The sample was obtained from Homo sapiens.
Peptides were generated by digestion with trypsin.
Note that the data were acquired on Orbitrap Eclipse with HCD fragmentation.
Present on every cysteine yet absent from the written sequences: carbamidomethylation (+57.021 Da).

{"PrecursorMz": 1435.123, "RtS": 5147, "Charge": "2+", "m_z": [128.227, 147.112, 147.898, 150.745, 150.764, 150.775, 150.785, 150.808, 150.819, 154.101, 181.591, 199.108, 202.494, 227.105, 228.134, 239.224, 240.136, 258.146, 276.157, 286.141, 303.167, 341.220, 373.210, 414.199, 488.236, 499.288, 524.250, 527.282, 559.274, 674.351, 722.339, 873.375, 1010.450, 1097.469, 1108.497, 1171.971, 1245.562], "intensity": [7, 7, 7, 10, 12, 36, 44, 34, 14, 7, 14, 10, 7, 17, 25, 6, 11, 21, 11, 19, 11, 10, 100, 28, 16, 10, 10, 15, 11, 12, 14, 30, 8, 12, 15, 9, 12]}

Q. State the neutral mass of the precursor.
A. Using (m/z − 1.00728) × 2, the mass is 2868.231 Da.

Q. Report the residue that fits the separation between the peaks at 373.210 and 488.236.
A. The difference is 115.026, which corresponds to aspartate (D), residue mass 115.027.

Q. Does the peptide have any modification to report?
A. Nope.

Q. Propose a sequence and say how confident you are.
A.
1) ADVQLFMDDDSYSHHSGLEYADPEK (confident)

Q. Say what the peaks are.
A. 147.112 [y1], 199.108 [PE-CO internal], 227.105 [PE internal], 228.134 [VQ internal], 258.146 [a3], 276.157 [y2], 286.141 [b3], 341.220 [VQL internal], 373.210 [y3], 414.199 [b4], 488.236 [y4], 499.288 [a5], 527.282 [b5], 559.274 [y5], 674.351 [b6], 722.339 [y6], 1171.971 [y20++], 1245.562 [y11]

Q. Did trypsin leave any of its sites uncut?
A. There are none.

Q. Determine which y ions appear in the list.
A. y1, y2, y3, y4, y5, y6, y11 and y20.

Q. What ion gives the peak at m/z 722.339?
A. m/z 722.339 corresponds to y6, i.e. the last 6 residues (YADPEK), charge 1+.